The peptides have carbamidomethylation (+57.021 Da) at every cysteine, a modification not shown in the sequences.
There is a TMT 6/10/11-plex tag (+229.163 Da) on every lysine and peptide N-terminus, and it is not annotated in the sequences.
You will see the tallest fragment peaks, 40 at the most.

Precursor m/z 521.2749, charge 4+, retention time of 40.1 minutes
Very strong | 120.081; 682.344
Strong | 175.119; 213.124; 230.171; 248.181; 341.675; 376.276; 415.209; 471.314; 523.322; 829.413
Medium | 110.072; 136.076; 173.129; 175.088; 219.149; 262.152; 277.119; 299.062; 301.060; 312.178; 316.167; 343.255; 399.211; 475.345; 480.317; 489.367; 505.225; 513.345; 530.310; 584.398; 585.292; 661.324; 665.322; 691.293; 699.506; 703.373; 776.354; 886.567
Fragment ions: 120.081: immonium F, 230.171: cleaved tag, 376.276: y1, 475.345: y2, 530.310: b3
Shortlist:
* ATQQDFENAMNQVK (about even, 60%)
* anything else (about even, 40%)
Observed mass: 2081.070 Da

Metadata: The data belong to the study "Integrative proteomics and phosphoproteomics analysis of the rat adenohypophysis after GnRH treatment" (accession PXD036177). This one is from Rattus norvegicus. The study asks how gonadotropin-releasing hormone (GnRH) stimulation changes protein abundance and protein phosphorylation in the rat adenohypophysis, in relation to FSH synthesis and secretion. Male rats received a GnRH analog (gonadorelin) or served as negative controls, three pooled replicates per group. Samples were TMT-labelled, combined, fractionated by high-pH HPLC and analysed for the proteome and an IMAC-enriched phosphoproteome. Sample details: material: adenohypophysis; multiplexed conditions: negative control and GnRH (gonadorelin) treated. Digestion protease: trypsin. How were the spectra acquired? On Q Exactive HF, using HCD.